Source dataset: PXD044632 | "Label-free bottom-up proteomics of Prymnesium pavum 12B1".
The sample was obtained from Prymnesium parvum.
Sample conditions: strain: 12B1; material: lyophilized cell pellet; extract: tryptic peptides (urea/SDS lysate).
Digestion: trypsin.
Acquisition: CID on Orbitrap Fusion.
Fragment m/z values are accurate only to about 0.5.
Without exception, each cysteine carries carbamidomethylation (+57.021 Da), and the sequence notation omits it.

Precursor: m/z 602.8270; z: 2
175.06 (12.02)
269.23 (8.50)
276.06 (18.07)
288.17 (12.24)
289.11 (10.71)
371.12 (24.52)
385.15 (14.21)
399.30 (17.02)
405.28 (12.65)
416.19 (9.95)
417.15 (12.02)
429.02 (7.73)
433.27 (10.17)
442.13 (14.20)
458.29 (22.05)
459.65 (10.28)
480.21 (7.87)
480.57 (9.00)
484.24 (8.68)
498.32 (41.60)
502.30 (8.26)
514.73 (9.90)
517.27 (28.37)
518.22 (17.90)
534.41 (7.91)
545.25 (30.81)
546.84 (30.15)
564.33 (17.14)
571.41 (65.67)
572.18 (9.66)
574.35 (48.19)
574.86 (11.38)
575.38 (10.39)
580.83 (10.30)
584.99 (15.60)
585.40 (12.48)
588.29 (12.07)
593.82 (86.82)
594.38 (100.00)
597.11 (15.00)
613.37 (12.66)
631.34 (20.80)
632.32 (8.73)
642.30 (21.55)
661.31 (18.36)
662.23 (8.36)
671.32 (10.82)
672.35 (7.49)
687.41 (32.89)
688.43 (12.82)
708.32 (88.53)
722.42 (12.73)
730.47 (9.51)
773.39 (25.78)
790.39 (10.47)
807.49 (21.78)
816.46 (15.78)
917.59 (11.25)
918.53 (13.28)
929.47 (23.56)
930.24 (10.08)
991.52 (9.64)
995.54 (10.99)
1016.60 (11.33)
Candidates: {"STSLELGTQLR": 0.99}
Modifications: none; Share of listed intensity explained: 30%; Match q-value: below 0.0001; Species: Prymnesium parvum; Precursor neutral mass: 1203.639 Da
Annotated peaks:
* 175.06 = y1
* 276.06 = b3
* 288.17 = y2
* 371.12 = b4-18
* 416.19 = y3
* 517.27 = y4
* 574.35 = y5
* 593.82 = prec-18(2+)
* 613.37 = b6-18
* 631.34 = b6
* 632.32 = b6 iso1
* 687.41 = y6
* 816.46 = y7
* 917.59 = b9
* 929.47 = y8
* 1016.60 = y9